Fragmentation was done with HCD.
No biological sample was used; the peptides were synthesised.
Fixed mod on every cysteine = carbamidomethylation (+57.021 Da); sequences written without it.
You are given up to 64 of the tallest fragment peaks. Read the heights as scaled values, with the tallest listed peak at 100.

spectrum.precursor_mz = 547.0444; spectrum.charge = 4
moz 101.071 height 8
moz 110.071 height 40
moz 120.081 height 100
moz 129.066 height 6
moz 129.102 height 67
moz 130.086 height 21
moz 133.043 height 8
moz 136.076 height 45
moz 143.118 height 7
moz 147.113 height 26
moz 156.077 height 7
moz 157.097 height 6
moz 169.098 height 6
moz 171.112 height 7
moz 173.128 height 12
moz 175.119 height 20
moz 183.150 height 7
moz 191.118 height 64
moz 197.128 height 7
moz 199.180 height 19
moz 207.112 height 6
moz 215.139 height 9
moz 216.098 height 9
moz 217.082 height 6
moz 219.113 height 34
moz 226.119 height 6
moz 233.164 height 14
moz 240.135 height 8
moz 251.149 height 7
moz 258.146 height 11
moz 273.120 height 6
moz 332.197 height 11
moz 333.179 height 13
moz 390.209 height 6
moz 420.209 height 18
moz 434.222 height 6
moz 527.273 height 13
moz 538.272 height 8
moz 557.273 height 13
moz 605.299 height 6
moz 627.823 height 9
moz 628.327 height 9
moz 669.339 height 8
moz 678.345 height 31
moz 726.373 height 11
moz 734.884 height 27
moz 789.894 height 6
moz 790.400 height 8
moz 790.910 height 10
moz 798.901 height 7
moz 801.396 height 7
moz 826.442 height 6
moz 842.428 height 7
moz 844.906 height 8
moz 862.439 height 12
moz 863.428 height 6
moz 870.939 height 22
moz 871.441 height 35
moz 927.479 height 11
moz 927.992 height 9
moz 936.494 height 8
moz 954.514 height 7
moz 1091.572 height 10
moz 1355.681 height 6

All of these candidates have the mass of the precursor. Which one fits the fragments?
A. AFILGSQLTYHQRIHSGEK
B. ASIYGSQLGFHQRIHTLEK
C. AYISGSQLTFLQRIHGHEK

Result: A, AFILGSQLTYHQRIHSGEK. b and y ions matched: 17 for A, 1 for B and 2 for C.

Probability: 99%
Peak annotations: 101.071 is imm(Q) | 110.071 is imm(H) | 120.081 is imm(F) | 129.102 is y1-H2O | 130.086 is y1-NH3 | 136.076 is imm(Y) | 143.118 is int(LG-CO) | 147.113 is y1 | 171.112 is int(LG) | 191.118 is a2 | 197.128 is int(LT-H2O) | 215.139 is int(LT) | 216.098 is int(SQ) | 219.113 is b2 | 251.149 is int(IH) | 258.146 is y2-H2O | 273.120 is int(GSQ) | 332.197 is b3 | 333.179 is y3 | 420.209 is y4 | 557.273 is y5 | 627.823 is y10^2+ | 628.327 is y10^2+ isotope | 669.339 is y11-H2O^2+ | 678.345 is y11^2+ | 726.373 is y12-NH3^2+ | 734.884 is y12^2+ | 790.400 is y13-NH3^2+ | 798.901 is y13^2+ | 826.442 is y7 | 842.428 is y14^2+ | 862.439 is y15-NH3^2+ | 870.939 is y15^2+ | 871.441 is y15^2+ isotope | 927.479 is y16^2+ | 936.494 is y8-H2O | 954.514 is y8 | 1091.572 is y9 | 1355.681 is y11